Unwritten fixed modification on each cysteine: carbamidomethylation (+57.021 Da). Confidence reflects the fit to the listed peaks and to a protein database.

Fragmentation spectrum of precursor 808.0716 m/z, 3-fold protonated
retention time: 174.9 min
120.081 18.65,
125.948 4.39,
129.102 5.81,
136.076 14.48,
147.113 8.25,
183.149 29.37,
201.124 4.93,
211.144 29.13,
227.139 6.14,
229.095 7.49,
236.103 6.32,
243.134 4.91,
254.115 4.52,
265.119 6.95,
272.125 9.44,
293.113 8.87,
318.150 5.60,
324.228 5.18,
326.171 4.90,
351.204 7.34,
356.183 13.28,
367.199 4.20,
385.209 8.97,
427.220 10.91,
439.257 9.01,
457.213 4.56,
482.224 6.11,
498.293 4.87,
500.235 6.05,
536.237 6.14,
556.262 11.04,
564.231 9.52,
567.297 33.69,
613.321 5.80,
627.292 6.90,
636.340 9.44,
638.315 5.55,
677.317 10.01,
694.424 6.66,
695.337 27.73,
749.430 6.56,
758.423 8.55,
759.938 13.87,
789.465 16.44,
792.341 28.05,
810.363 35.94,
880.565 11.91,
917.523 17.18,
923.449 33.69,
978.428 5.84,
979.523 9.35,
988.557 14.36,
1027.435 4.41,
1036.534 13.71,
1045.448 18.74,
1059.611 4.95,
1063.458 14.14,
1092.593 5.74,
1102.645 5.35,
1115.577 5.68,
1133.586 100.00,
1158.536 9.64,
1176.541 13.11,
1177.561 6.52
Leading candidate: YEDGVLDPSSIIPLIDGGTEGFK, probability 0.99
Mods: none; Mass error: -0.9 ppm; Backbone bonds with an ion: 15 of 22; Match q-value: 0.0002; Stretches of unproven order: Y1-E2, D3-G4, P8-S10, G18-E20, G21-F22
Peak identities: 1133.586 is y11, 810.363 is y8, 567.297 is y11^2, 923.449 is y9, 183.149 is internal IP-CO, 211.144 is internal IP, 792.341 is b7, 695.337 is y7, 1045.448 is b10-H2O, 120.081 is imm(F), 136.076 is imm(Y), 1063.458 is b10, 1036.534 is y10, 1176.541 is b11, 677.317 is b6, 1158.536 is b11-H2O, 564.231 is b5, 272.125 is internal DGV, 979.523 is y19^2, 439.257 is internal PLID, 385.209 is internal DGVL, 293.113 is b2, 147.113 is y1, 351.204 is y3, 265.119 is a2, 536.237 is a5, 129.102 is y1-H2O, 1115.577 is y11-H2O, 638.315 is y6, 324.228 is internal IIP, 201.124 is internal SI, 326.171 is internal LDP, 498.293 is internal PSSII

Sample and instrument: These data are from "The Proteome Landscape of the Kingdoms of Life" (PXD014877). Conditions of this sample: organism: Gallus gallus; fraction: high-pH fraction 7. The digesting enzyme was trypsin. Which instrument and fragmentation? Q Exactive and HCD.